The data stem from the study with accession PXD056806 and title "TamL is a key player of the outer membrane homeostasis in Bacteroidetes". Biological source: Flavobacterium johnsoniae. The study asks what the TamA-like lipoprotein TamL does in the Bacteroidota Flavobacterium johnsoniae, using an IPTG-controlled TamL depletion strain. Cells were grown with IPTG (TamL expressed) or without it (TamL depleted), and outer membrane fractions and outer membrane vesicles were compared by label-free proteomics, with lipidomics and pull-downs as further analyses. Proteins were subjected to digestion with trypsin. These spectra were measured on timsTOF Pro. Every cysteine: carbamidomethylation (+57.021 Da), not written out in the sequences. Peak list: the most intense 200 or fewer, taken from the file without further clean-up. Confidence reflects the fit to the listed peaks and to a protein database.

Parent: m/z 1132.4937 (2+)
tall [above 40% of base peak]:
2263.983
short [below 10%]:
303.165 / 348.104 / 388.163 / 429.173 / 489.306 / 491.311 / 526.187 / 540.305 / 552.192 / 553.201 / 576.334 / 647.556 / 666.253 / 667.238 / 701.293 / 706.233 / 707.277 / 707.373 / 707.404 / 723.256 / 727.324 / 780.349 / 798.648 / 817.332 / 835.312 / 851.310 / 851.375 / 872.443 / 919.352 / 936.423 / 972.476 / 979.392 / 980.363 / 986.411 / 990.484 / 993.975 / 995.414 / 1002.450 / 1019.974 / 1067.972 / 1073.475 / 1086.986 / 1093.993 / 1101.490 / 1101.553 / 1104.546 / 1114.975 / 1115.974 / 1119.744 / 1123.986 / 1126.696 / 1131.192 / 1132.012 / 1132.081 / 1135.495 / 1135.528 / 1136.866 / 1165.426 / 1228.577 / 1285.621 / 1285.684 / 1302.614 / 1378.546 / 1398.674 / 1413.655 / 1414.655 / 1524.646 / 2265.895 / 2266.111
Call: M(+15.99)MCLNGQQGEQTYMSTLQK - about even or MM(+15.99)CLNGQQGEQTYMSTLQK - about even
Assigned peaks (first sequence):
489.306,y4
576.334,y5
707.373,y6
1228.577,y10
1285.621,y11
1413.655,y12
552.192,b4
666.253,b5
723.256,b6
851.310,b7
979.392,b8
1165.426,b10
706.233,b6-NH3
1123.986,prec-NH3 2+
2263.983,prec